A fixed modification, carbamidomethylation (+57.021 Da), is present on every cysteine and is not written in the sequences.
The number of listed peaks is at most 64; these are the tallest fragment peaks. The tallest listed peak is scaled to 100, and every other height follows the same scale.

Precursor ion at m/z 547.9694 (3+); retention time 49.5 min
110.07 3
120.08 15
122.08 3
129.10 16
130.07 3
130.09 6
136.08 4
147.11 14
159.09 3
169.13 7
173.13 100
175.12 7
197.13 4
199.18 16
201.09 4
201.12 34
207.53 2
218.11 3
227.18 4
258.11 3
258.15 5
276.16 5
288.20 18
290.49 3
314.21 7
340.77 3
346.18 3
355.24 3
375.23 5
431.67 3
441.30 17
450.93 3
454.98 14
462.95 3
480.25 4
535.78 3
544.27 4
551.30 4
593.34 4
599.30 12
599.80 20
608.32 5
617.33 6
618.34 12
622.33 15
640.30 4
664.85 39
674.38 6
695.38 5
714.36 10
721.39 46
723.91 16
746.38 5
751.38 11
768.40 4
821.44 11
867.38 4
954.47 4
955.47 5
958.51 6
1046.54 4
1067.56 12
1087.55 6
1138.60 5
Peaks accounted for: 110.07 immonium H; 120.08 immonium F; 129.10 y(1)-H2O; 130.09 y(1)-NH3; 147.11 y(1); 173.13 a(2); 199.18 int LL-CO; 201.12 b(2); 227.18 int LL; 258.11 int QE; 258.15 y(2)-H2O; 276.16 y(2); 314.21 b(3); 355.24 int LLQ; 375.23 y(3); 544.27 y(9)^2; 599.30 y(10)-H2O^2; 599.80 y(10)-NH3^2; 664.85 y(11)^2; 674.38 y(6); 721.39 y(12)^2; 958.51 y(8); 1087.55 y(9)
Shortlist: {"SLLLQEHFGEIVEK": "very high, 99%"}
Error: +5.5 ppm; Explained intensity: 59%; Cleavages seen: 8 of 13; Taxon: Homo sapiens

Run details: The sample is from Homo sapiens. Fragmentation | HCD.